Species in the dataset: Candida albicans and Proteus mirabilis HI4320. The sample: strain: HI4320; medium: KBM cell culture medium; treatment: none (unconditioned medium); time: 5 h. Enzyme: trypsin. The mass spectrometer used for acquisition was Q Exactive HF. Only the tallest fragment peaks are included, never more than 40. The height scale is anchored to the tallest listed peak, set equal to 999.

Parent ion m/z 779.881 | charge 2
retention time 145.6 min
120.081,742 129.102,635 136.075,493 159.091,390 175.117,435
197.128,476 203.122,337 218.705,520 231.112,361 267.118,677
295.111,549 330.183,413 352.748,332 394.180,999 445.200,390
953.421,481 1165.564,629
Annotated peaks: y8 953.421, y10 1165.564, b2 295.111, b3 394.180, b2-CH4SO 231.112, b3-CH4SO 330.183, a2 267.118, immonium F 120.081, immonium Y 136.075
First choice: M[Oxidation]FVVIFGRPGC[Carbamidomethyl]PY [30%]
Precursor neutral mass: 1557.747 Da